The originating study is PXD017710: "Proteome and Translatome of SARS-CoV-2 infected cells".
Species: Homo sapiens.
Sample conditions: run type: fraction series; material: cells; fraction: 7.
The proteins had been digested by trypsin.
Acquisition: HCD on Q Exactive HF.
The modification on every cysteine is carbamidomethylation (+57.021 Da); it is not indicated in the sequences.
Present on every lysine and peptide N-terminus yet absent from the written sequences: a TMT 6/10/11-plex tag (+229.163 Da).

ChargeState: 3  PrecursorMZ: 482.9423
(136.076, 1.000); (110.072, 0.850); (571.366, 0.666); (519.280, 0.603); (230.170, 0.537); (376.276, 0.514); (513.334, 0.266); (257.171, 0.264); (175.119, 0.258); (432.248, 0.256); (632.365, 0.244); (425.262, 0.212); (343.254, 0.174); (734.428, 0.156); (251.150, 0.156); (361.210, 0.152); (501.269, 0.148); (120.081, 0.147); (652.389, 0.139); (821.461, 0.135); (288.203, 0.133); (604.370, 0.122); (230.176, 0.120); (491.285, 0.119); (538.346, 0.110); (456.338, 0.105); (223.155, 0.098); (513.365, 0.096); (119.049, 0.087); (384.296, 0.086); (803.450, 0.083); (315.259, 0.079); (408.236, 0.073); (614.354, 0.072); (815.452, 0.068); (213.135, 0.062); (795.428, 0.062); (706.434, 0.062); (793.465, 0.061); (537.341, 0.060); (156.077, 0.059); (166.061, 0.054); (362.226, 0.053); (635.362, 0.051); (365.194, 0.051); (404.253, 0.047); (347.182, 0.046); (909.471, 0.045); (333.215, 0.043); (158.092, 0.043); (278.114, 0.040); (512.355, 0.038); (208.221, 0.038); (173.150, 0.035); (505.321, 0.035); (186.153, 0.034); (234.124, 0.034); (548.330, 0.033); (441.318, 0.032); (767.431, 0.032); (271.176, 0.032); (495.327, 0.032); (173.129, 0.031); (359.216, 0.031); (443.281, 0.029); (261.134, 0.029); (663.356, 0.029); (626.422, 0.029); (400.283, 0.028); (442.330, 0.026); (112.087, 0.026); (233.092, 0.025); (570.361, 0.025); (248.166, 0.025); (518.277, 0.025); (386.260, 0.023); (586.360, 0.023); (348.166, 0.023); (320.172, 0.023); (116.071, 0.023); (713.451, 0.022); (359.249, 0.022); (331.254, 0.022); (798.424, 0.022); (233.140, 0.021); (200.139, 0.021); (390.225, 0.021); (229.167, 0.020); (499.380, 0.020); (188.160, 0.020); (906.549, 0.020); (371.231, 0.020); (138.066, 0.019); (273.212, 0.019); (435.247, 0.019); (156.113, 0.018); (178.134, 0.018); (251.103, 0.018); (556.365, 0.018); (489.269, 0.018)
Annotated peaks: 175.12 (y1 +R) | 288.20 (y2 +L) | 425.26 (y3 +H) | 213.14 (y3²⁺) | 538.35 (y4 +I) | 652.39 (y5 +N) | 815.45 (y6 +Y) | 361.21 (b1 +M) | 432.25 (b2 +A) | 519.28 (b3 +S) | 632.37 (b4 +L) | 795.43 (b5 +Y) | 909.47 (b6 +N) | 158.09 (y1-NH3) | 271.18 (y2-NH3) | 635.36 (y5-NH3) | 798.42 (y6-NH3) | 501.27 (b3-H2O) | 614.35 (b4-H2O) | 333.22 (a1) | 404.25 (a2) | 491.29 (a3) | 604.37 (a4) | 767.43 (a5) | 223.16 (int. IH-CO) | 251.15 (int. IH) | 278.11 (int. YN) | 365.19 (int. NIH) | 110.07 (imm(H)) | 112.09 (imm(R-NH3)) | 136.08 (imm(Y)) | 230.17 (cleaved tag)
Shortlist:
* MASLYNIHLR | 99%
Theoretical neutral mass: 1445.8016 Da
Error: +2.4 ppm
Intensity explained: 56%
Backbone bonds with an ion: 9 of 9
Source protein: Molybdenum cofactor sulfurase (MOCOS, Q96EN8)
Precursor neutral mass: 1445.805 Da
Probable co-eluting peptide: LLDYSLHK/3 at m/z 482.96, with 376.28 (y1) | 456.34 (b2) | 513.33 (y2) | 571.37 (b3) | 626.42 (y3) | 713.45 (y4) | 734.43 (b4) | 821.46 (b5)